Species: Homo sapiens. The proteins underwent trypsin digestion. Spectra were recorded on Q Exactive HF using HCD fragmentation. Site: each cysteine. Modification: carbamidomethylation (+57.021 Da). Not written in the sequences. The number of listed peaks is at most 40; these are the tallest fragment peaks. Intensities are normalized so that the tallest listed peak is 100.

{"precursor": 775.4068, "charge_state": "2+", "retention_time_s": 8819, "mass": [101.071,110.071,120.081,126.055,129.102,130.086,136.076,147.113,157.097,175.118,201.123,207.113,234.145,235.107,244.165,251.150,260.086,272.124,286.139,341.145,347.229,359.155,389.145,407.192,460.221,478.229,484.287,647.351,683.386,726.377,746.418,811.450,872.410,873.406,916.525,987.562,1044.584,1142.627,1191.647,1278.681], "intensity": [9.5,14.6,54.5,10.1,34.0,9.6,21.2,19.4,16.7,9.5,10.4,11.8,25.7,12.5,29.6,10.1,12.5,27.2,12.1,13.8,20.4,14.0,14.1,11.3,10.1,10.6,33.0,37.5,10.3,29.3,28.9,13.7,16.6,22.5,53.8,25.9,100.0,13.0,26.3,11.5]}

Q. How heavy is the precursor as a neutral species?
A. (m/z − 1.00728) × 2 = 1548.799 Da.

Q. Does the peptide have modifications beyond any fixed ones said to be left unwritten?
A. None to report.

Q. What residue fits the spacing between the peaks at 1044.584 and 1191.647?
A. They sit 147.063 apart, and that matches phenylalanine (F) (residue mass 147.068).

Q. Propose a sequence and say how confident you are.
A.
* VGDSFGAGIVYHLSK (firm)

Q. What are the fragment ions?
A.
ion	m/z
immonium H	110.071
immonium F	120.081
a2+	129.102
y1-NH3+	130.086
immonium Y	136.076
y1+	147.113
b2+	157.097
LS internal	201.123
SF-CO internal	207.113
y2+	234.145
SF internal	235.107
HL internal	251.150
GDS internal	260.086
b3+	272.124
b4-H2O+	341.145
y3+	347.229
b4+	359.155
y4+	484.287
y5+	647.351
y6+	746.418
y8+	916.525
y9+	987.562
y10+	1044.584
y11+	1191.647
y12+	1278.681

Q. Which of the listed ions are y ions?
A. y1, y2, y3, y4, y5, y6, y8, y9, y10, y11 and y12.

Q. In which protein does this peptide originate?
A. Excitatory amino acid transporter 2 (SLC1A2, P43004), residues 484 to 498.

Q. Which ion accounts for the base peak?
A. At m/z 1044.584 the ion is y10+, which denotes the last 10 residues (GAGIVYHLSK), charge 1+.

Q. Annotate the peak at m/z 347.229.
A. m/z 347.229 corresponds to y3+, i.e. the last 3 residues (LSK), charge 1+.